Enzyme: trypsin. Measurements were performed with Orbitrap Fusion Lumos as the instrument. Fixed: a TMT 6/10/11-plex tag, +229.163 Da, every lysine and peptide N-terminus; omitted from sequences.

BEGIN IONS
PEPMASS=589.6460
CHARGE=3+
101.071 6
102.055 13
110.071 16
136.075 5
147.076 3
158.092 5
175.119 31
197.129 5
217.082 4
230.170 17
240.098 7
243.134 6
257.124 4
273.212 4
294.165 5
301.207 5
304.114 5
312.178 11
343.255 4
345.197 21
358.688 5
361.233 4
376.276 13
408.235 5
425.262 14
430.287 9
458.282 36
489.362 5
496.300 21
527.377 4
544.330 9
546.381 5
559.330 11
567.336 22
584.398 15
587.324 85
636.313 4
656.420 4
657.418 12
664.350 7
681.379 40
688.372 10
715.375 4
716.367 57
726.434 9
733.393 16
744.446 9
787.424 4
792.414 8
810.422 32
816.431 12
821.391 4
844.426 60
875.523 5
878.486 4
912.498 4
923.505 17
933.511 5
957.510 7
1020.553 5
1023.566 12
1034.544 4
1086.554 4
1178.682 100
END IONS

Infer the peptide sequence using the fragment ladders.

The neutral mass calculated from the precursor m/z 589.6460 and charge 3+ is 1765.916 Da.

The y ions, taken from the C-terminus, build up from water plus a proton (19.018):
y1 175.119: +156.101 = R
y2 312.178: +137.059 = H
y3 425.262: +113.084 = L/I
y4 496.300: +71.038 = A
y5 567.336: +71.036 = A
y6 681.379: +114.043 = N
y7 810.422: +129.043 = E
y8 923.505: +113.083 = L/I
MH+ - last y ion: 843.42 = an unresolved gap

b fragments, read from the N-terminus, starting with one proton (1.007):
b1 345.197: +344.190 = D with the terminal +229.16
b2 458.282: +113.085 = L/I
b3 587.324: +129.042 = E
b4 716.367: +129.043 = E
b5 844.426: +128.059 = Q
b6 957.510: +113.084 = L/I
b7 1086.554: +129.044 = E

Match = DLEEQLENAALHR, mass (calc.) = 1765.916 Da. Telling L from I takes more than these masses.

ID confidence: 0.99
Ion assignments:
587.324: b3
844.426: b5
716.367: b4
681.379: y6
458.282: b2
810.422: y7
175.119: y1
567.336: y5
496.300: y4
345.197: b1
230.170: cleaved tag
923.505: y8
110.071: imm H
425.262: y3
102.055: imm E
816.431: a5
559.330: a3
312.178: y2
688.372: a4
430.287: a2
792.414: y7-18
957.510: b6
664.350: y6-17
243.134: internal-LE
101.071: imm Q
158.092: y1-17
294.165: y2-18
408.235: y3-17
1086.554: b7
1034.544: y9-17
257.124: internal-NAA